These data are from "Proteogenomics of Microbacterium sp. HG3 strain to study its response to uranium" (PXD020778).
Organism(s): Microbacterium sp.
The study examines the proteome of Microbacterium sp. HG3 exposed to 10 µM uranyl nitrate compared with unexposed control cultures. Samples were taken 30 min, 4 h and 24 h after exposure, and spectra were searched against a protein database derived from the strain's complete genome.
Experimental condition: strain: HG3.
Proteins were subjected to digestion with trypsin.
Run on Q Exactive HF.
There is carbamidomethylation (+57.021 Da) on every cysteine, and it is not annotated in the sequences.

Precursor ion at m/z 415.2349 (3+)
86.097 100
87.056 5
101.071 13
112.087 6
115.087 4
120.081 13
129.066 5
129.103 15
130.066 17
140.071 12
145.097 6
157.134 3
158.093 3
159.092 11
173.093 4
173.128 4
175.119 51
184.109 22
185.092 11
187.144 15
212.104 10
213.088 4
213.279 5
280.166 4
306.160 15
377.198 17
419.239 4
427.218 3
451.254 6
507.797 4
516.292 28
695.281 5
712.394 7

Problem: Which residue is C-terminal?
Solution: Residue: arginine (R).

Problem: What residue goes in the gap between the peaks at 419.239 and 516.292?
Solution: The distance between the peaks is 97.053, which fits the residue mass of proline (P), 97.053.

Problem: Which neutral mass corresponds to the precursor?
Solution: The calculation (m/z − 1.00728) × 3 returns 1242.683 Da.

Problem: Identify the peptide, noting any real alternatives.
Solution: QTLTAGRPPFR (0.99)

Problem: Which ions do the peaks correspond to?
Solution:
- 86.10: immonium L/I
- 101.07: a1+
- 112.09: immonium R-NH3
- 120.08: immonium F
- 129.07: int(AG)
- 145.10: int(TA-CO)
- 158.09: y1-NH3+
- 173.09: int(TA)
- 175.12: y1+
- 212.10: b2-H2O+
- 213.09: b2-NH3+
- 419.24: y3+
- 427.22: b4-NH3+
- 451.25: y8++
- 507.80: y9++
- 516.29: y4+
- 712.39: y6-NH3+

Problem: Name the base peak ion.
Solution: The peak at m/z 86.097 comes from immonium L/I, that is, the immonium ion of leucine or isoleucine.

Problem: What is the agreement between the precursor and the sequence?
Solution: From the calculated m/z, 415.2350, an error of -0.3 ppm follows.